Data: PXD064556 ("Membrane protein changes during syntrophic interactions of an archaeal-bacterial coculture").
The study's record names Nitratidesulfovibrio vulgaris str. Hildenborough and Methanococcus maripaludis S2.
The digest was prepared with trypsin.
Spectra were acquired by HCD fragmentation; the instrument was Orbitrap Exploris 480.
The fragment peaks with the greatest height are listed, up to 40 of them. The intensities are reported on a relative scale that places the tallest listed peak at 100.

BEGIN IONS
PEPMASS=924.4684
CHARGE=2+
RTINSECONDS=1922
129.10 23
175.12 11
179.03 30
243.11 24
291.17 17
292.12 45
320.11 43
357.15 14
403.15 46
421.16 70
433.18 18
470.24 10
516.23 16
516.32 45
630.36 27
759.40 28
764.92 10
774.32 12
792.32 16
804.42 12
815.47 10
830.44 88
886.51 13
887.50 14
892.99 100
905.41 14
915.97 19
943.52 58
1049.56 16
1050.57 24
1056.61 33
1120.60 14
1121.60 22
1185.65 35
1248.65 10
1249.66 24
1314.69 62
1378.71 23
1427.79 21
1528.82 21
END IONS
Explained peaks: y1 +R = 175.12, y4 +VLE = 516.32, y7 +GEL = 815.47, y8 +A = 886.51, y9 +Y = 1049.56, y10 +A = 1120.60, y11 +Q[+0.9840] = 1249.66, y12 +E = 1378.71, b2 +NQ = 243.11, b3 +N = 357.15, b4 +L = 470.24
Leading candidate: NQNLEQ[+0.9840]AYAGELVLER
Estimated confidence: 0.45
Competing matches: NQNLEQ[+0.9840]AYAGEIVLER 0.45; NQNLEQAYAGELVLER with an M+1 precursor 0.05
Precursor neutral mass: 1846.922 Da